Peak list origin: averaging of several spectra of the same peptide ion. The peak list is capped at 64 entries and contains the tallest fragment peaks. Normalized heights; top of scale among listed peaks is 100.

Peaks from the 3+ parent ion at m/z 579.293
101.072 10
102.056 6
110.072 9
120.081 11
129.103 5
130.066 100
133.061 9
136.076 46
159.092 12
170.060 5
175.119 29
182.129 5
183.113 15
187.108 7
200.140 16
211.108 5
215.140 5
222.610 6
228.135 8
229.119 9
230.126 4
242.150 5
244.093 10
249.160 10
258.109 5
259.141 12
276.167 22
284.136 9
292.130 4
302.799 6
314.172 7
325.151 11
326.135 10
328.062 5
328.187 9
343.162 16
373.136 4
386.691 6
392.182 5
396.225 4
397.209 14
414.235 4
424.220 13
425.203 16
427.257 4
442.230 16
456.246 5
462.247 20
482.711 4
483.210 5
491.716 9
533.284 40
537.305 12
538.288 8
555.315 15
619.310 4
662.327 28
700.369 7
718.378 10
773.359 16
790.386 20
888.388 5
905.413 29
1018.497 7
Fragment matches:
y1	175.119
y2	276.167
y3	462.247
y4	533.284
y5	662.327
y6	790.386
y7	905.413
y8	1018.497
b2	228.135
b3	343.162
b4	442.230
b5	555.315
b6	718.378
y2-NH3	259.141
y6-NH3	773.359
y6-H2O++	386.691
y7-NH3	888.388
b2-NH3	211.108
b3-H2O	325.151
b3-NH3	326.135
b4-H2O	424.220
b4-NH3	425.203
b5-H2O	537.305
b5-NH3	538.288
b6-H2O	700.369
a1	101.072
a2	200.140
a4	414.235
int. LD	229.119
int. DQ	244.093
int. QE	258.109
int. VDV	314.172
int. DVL	328.187
int. DQE	373.136
int. YLD	392.182
int. VDVL	427.257
immonium E	102.056
immonium Y	136.076
immonium W	159.092
Ranking:
1. QVDVLYLDQEAWTR | 99%
Elemental formula: C78H118N20O25; Intensity explained: 66%; Bonds covered: 12 of 13

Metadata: The sample was sourced from Escherichia coli. Frag. method: HCD.